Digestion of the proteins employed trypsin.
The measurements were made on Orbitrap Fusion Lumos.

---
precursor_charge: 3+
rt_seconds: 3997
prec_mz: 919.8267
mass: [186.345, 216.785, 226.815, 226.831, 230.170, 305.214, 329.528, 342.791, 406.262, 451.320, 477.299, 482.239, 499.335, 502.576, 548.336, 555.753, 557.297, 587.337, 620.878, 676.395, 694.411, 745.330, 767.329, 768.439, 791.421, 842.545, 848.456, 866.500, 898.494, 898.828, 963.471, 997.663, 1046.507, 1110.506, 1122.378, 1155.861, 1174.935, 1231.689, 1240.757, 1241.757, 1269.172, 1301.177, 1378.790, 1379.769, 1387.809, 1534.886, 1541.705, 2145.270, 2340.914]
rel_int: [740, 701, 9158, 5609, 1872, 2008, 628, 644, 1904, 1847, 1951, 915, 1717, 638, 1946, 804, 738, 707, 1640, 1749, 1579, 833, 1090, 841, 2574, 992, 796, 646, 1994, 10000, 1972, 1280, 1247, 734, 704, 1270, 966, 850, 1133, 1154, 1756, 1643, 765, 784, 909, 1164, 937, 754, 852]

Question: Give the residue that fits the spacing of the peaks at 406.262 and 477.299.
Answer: It works out to 71.037, which fits alanine (A) (residue mass 71.037).

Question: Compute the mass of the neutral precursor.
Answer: 2756.458 Da, obtained as 3 × (m/z − 1.00728).

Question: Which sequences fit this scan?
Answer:
1. [TMTpro]-TAAQDGDM[Oxidation]IFFGADNK[TMTpro]K[TMTpro], probability 0.99

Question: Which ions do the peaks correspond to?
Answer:
* 305.214 = whole tag
* 406.262 = b1
* 451.320 = y1
* 477.299 = b2
* 499.335 = y3²⁺
* 548.336 = b3
* 620.878 = y6²⁺
* 676.395 = b4
* 694.411 = y7²⁺
* 791.421 = b5
* 898.494 = p-CH4SO³⁺
* 963.471 = b7
* 997.663 = y3
* 1046.507 = b8-CH4SO
* 1110.506 = b8
* 1240.757 = y6
* 1241.757 = y6 13C
* 1387.809 = y7
* 1534.886 = y8